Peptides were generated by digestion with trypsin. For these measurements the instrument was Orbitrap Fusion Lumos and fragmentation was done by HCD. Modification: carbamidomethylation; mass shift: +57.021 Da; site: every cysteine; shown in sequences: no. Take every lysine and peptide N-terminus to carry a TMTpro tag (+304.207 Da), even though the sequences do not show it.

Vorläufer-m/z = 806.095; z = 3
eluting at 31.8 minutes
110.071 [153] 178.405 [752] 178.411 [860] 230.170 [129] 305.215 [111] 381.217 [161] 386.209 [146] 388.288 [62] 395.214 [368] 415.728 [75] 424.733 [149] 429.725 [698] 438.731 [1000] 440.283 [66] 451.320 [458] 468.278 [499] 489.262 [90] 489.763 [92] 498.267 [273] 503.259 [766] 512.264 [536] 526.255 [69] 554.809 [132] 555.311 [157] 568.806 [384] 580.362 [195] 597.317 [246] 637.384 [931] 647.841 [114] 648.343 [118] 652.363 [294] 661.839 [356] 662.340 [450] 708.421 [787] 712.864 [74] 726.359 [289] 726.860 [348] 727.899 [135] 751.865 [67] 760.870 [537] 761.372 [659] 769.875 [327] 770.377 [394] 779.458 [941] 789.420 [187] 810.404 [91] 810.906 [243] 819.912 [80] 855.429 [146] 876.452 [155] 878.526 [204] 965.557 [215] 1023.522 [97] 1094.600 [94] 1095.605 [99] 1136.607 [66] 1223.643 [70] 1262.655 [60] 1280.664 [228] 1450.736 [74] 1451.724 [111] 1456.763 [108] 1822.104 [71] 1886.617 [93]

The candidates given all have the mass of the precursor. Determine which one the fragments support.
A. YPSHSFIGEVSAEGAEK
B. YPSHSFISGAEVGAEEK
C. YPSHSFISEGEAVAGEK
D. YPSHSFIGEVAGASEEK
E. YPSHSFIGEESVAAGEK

Pick E, YPSHSFIGEESVAAGEK.

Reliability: 99%
Peak labels: 110.071 Imm-H, 305.215 tag ion, 386.209 b4-H2O 2+, 395.214 b4 2+, 429.725 b5-H2O 2+, 438.731 b5 2+, 440.283 a1, 451.320 y1, 468.278 b1, 503.259 b6-H2O 2+, 512.264 b6 2+, 568.806 b7 2+, 580.362 y2, 597.317 b8 2+, 637.384 y3, 652.363 b3, 661.839 b9 2+, 662.340 b9 2+ iso1, 708.421 y4, 726.359 b10 2+, 726.860 b10 2+ iso1, 760.870 b11-H2O 2+, 761.372 b11-H2O 2+ iso1, 769.875 b11 2+, 770.377 b11 2+ iso1, 779.458 y5, 789.420 b4, 810.404 b12-H2O 2+, 876.452 b5, 878.526 y6, 965.557 y7, 1023.522 b6, 1094.600 y8, 1095.605 y8 iso1, 1136.607 b7, 1223.643 y9, 1262.655 y10-H2O, 1280.664 y10, 1451.724 b10